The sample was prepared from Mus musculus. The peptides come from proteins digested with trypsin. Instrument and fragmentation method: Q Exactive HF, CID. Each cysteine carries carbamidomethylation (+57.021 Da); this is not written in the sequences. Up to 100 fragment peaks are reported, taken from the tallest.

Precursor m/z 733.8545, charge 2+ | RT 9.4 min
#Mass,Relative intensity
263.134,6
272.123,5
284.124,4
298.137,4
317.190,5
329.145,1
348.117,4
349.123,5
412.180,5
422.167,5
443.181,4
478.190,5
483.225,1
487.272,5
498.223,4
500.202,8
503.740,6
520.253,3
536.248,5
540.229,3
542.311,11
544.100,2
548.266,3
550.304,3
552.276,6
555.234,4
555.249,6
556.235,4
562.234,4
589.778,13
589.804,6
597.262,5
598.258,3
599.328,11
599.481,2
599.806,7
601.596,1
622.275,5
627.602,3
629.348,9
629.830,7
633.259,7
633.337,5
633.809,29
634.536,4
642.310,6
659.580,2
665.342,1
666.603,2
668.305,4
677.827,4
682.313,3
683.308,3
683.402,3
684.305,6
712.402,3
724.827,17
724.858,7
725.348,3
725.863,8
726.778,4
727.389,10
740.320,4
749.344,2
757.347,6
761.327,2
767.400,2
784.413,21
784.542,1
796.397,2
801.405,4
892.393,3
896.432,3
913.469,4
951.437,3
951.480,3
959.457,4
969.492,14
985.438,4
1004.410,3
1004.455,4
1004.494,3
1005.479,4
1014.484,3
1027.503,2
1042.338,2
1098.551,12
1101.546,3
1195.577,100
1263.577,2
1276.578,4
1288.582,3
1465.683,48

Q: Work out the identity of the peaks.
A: y3 +AAR at 317.190, y5 +PQ at 542.311, y6 +G at 599.328, y7 +Q at 727.389, y8 +G at 784.413, y10 +GQ at 969.492, y12 +PE at 1195.577, y13 2+ +A at 633.809, b3 +AEA at 272.123, b5 +PE at 498.223, b6 +G at 555.234, b7 +Q at 683.308, b8 +G at 740.320, y12-NH3 2+ at 589.778, b11-H2O at 1004.455, precursor-H2O 2+ at 724.858, precursor-NH3 2+ at 725.348, int PEG at 284.124, int PEGQ at 412.180, int PEGQGQ at 597.262

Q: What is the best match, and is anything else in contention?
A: AEAPEGQGQGPQAAR
Chance of being right: 0.99
Close rivals: none close

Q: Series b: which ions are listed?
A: b3, b5, b6, b7 and b8.

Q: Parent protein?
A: Protein phosphatase 1, regulatory subunit 12C (Ppp1r12c, F6XWD4), residues 531 to 545.

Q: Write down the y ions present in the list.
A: y3, y5, y6, y7, y8, y10, y12 and y13.